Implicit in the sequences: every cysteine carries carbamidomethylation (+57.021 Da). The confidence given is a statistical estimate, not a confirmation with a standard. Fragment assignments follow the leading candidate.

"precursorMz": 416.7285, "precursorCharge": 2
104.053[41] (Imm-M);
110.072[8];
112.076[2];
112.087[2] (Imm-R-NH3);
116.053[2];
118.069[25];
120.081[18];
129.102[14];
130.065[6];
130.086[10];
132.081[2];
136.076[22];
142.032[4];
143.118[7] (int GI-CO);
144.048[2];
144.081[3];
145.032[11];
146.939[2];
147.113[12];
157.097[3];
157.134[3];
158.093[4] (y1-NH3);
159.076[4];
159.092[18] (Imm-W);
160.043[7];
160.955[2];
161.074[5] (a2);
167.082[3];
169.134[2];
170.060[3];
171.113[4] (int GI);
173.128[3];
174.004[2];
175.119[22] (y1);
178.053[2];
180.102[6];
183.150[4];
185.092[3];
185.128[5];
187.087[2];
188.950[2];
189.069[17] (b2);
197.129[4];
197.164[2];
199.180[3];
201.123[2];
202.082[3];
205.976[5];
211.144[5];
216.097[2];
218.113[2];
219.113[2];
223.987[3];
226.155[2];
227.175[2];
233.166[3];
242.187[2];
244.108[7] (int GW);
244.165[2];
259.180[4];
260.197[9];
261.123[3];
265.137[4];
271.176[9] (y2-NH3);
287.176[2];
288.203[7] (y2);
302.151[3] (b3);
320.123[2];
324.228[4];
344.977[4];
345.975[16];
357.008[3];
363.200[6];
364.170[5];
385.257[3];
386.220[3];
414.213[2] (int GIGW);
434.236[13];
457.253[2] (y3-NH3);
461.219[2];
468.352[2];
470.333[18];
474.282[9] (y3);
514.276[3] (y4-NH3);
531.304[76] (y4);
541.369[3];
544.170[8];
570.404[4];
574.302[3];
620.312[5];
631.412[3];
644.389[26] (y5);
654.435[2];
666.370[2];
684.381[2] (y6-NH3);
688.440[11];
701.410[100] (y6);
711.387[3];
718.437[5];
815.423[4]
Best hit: MGIGWIR
ID confidence: confident
PTMs: none
Calculated monoisotopic mass: 831.4425 Da
Mass error: -0.1 ppm
Explained intensity: 48%
Bonds covered: 6 of 6
Protein: Immunoglobulin heavy variable V8-5 (Ighv8-5, A0A0A6YY60)
Residues: 53-59
Observed mass: 831.442 Da

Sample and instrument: Material from Mus musculus was analysed. Experimental condition: material: testis; genotype: wild type; treatment: anti-DNALI1 immunoprecipitation; extract: anti-DNALI1 immunoprecipitate; method: Orbitrap Fusion HCD DDA. The enzyme used for digestion was trypsin. Fragment m/z values are singly charged equivalents where a charge could be assigned, and as recorded otherwise.